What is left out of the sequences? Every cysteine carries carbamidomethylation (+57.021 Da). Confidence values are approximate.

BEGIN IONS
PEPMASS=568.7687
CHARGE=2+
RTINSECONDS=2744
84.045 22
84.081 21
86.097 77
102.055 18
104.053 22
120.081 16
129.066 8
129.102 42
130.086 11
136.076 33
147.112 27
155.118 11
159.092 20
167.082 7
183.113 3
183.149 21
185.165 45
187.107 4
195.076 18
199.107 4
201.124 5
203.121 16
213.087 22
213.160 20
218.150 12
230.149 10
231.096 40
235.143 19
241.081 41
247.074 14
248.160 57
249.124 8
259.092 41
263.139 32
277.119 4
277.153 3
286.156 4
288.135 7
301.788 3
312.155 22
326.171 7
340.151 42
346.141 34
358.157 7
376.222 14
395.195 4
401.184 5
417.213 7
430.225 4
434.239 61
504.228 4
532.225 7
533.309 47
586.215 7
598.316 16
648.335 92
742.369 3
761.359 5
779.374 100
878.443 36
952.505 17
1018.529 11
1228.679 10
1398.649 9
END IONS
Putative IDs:
* EEVMDVWTK 0.99
Modifications: none
Elemental formula: C50H77N11O17S
Monoisotopic mass: 1135.5220 Da
Explained intensity: 62%
Cleavages seen: 7 of 8
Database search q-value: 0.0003
Protein: Aminopeptidase (SMACR_00380, A0A8S8ZP02)
Protein positions: 552-560
Protein's organism: Sordaria macrospora
Observed mass: 1135.523 Da
Cleavage: one end was not made by the enzyme
Order taken from the database: none
Peak labels:
| m/z | ion |
|---|---|
| 779.374 | y6 |
| 648.335 | y5 |
| 434.239 | y3 |
| 248.160 | y2 |
| 533.309 | y4 |
| 129.102 | y1-H2O |
| 340.151 | b3-H2O |
| 259.092 | b2 |
| 241.081 | b2-H2O |
| 231.096 | a2 |
| 878.443 | y7 |
| 346.141 | internal VMD |
| 147.112 | y1 |
| 104.053 | immonium M |
| 84.045 | immonium E-H2O |
| 84.081 | immonium K-NH3 |
| 159.092 | immonium W |
| 102.055 | a1 |
| 247.074 | internal MD |
| 130.086 | y1-NH3 |
| 230.149 | y2-H2O |
| 532.225 | internal MDVW |
| 586.215 | b5-H2O |
| 358.157 | b3 |
| 288.135 | internal WT |
| 417.213 | y3-NH3 |
| 761.359 | y6-H2O |
| 401.184 | internal DVW |
| 286.156 | internal VW |

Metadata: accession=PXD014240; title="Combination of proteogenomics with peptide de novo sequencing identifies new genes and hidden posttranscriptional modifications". Sampled organism(s): Sordaria macrospora. Conditions of this sample: strain: R19027 (wild type); genotype: wild type; genome: PRJNA391581; material: mycelium; time: 7 days; medium: BMM liquid medium; method: trypsin digestion, pH 8. Protease for the digest: trypsin.